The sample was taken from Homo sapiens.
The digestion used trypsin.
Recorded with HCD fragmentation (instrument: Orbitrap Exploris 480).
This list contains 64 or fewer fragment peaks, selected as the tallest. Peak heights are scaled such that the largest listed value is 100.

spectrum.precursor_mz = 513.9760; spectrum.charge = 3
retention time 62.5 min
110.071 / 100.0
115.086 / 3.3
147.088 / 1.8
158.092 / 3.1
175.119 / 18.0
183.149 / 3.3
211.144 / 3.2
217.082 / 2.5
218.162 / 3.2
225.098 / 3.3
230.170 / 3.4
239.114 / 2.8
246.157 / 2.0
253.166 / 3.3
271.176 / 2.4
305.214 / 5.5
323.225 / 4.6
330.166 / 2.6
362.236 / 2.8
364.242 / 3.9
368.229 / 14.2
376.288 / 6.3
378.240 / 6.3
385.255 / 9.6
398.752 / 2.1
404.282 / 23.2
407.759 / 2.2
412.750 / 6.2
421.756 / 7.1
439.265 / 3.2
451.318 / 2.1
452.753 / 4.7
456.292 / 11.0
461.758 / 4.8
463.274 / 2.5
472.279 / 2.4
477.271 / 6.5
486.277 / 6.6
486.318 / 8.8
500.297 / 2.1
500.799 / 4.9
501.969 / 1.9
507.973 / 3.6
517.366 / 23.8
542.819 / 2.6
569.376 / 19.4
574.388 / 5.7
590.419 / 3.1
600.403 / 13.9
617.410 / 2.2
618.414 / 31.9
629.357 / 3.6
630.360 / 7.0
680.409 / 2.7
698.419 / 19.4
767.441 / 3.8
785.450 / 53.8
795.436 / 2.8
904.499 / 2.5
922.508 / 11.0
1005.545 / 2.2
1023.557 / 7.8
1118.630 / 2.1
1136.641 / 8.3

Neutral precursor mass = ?
1538.906 Da, which is the difference m/z − 1.00728 multiplied by 3.

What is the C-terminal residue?
Arginine, i.e. R.

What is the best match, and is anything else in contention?
[TMTpro]-VLTHSELAPLR
Probability correct: 0.99

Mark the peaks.
mz,ion
175.119,y1
385.255,y3
456.292,y4
569.376,y5
698.419,y6
785.450,y7
922.508,y8
461.758,y8 2+
1023.557,y9
1136.641,y10
404.282,b1
517.366,b2
618.414,b3
378.240,b4 2+
421.756,b5 2+
486.277,b6 2+
542.819,b7 2+
158.092,y1-NH3
271.176,y2-NH3
368.229,y3-NH3
439.265,y4-NH3
680.409,y6-H2O
767.441,y7-H2O
904.499,y8-H2O
452.753,y8-H2O 2+
1005.545,y9-H2O
1118.630,y10-H2O
600.403,b3-H2O
412.750,b5-H2O 2+
477.271,b6-H2O 2+
376.288,a1
590.419,a3
507.973,parent-H2O 3+
183.149,internal PL-CO
211.144,internal PL
217.082,internal SE
225.098,internal HS
239.114,internal TH
330.166,internal SEL
110.071,imm. H
305.214,whole tag

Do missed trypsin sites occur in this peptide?
Zero.

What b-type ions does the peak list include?
b1, b2, b3, b4, b5, b6 and b7.

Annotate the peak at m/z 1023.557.
m/z 1023.557 represents y9, namely the last 9 residues (THSELAPLR), charge 1+.

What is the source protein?
SPARC-like protein 1 (SPARCL1, Q14515), residues 607 to 617.